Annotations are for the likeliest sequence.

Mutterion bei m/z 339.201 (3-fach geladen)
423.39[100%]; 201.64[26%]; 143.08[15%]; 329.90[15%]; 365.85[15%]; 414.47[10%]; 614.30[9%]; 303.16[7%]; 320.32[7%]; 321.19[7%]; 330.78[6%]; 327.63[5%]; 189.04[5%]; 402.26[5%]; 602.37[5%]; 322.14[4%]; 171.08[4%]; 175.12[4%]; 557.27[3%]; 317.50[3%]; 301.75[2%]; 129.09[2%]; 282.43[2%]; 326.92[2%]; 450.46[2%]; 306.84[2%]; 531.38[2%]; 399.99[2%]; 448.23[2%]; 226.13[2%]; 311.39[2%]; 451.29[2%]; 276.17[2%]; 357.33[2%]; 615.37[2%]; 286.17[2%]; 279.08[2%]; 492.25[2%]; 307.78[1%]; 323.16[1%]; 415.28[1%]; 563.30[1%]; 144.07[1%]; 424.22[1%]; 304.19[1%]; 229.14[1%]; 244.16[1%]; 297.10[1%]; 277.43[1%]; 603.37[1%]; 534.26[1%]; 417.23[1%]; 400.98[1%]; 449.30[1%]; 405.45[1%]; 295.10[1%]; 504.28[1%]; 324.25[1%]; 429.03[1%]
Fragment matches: 175.12 (y1 +R), 303.16 (y2 +K), 402.26 (y3 +V), 531.38 (y4 +E), 602.37 (y5 +A), 301.75 (y5^2+), 365.85 (y6^2+ +K), 423.39 (y7^2+ +D), 171.08 (b2 +GI), 614.30 (b6), 414.47 (y7-18^2+), 143.08 (a2), 201.64 (y3^2+ or y5^3+), 603.37 (y5 iso1), 615.37 (b6 iso1)
Hits: {"GIDKAEVKR": "99%"}
Molecular formula: C43H78N14O14 | Monoisotopic mass: 1014.5822 Da | Intensity explained: 65% | Bonds covered: 7 of 8 | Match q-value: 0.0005 | Observed mass: 1014.581 Da | Order not shown by the fragments: G1-I2

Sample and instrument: Proteolysis was carried out with trypsin. These are CID spectra acquired on LTQ Orbitrap Velos. Fragments were measured at unit resolution, so match them within 0.5 m/z.